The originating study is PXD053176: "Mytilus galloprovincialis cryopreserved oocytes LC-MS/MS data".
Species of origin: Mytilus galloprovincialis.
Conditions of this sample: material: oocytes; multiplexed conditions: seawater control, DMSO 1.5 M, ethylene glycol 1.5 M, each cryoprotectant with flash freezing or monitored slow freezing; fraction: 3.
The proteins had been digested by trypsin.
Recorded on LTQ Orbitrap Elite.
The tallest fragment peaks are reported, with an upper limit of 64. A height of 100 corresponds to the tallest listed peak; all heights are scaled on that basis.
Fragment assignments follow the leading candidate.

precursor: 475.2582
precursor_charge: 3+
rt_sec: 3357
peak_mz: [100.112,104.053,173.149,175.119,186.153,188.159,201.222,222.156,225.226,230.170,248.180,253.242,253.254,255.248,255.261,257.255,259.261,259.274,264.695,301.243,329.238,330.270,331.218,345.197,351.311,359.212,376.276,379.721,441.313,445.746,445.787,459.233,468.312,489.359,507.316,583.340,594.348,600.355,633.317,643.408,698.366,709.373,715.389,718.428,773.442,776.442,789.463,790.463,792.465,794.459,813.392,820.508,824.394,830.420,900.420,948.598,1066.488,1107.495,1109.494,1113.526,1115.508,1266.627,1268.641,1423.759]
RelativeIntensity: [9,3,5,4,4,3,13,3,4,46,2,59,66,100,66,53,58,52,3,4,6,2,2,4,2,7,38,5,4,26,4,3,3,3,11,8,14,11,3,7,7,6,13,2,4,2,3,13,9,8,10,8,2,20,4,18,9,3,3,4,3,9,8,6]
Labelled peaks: [(376.276, "y1"), (507.316, "y2"), (594.348, "y3"), (709.373, "y4"), (824.394, "y5"), (329.238, "b1"), (715.389, "b4"), (830.420, "b5"), (459.233, "b6 2+"), (468.312, "b2-NH3"), (583.340, "b3-NH3"), (698.366, "b4-NH3"), (813.392, "b5-NH3"), (900.420, "b6-NH3"), (301.243, "a1"), (1423.759, "precursor"), (104.053, "Imm-M"), (230.170, "cleaved tag")]
Peptide: [TMT6plex]-VRDDDSMK[TMT6plex], 99%
Modified residues: a TMT 6/10/11-plex tag on the N-terminus and a TMT 6/10/11-plex tag on K8 | Molecular formula: C53[13C]8H104N14[15N]2O20S | Precursor mass error: -1.0 ppm | Share of listed intensity explained: 23% | Bond coverage: 6 of 7 | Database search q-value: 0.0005 | Source protein: CD80-like immunoglobulin C2-set domain-containing protein (MGAL_10B046992, A0A8B6GVE1) | Position in protein: 237-244 | Protein's organism: Mytilus galloprovincialis | Measured neutral mass: 1422.753 Da | Stretches of unproven order: R2-D3